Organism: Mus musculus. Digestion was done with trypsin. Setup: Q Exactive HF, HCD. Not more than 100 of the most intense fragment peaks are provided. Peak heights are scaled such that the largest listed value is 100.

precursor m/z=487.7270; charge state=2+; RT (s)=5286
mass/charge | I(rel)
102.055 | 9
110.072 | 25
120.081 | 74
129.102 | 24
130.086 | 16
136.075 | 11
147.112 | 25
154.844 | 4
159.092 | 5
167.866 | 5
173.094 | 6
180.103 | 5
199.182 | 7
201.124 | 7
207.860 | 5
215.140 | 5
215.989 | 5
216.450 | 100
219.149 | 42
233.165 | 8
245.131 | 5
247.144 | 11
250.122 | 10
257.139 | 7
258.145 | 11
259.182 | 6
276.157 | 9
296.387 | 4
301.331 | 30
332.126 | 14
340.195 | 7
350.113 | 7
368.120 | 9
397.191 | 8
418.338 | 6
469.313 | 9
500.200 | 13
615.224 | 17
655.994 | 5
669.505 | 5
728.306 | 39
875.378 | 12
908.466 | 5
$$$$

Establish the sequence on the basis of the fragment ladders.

The neutral mass of the precursor (m/z 487.7270, 2+) is 973.439 Da.

Beginning at water plus a proton (19.018), read the y ions from the C-terminus:
y1 147.112: +128.094 = K
y2 250.122: +103.010 = C
y3 397.191: +147.069 = F
y4 500.200: +103.009 = C
y5 615.224: +115.024 = D
y6 728.306: +113.082 = L/I
y7 875.378: +147.072 = F
Subtract the last y ion from the whole peptide (MH+): 99.07 = V

Match: VFLDCFCK, calculated mass 973.440 Da. Note that the steps do not separate L from I.

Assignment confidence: 99%
Marked peaks: 120.081 imm(F), 129.102 y_1-H2O, 130.086 y_1-NH3, 147.112 y_1, 219.149 a_2, 247.144 b_2, 250.122 y_2, 332.126 internal LDC, 397.191 y_3, 500.200 y_4, 615.224 y_5, 728.306 y_6, 875.378 y_7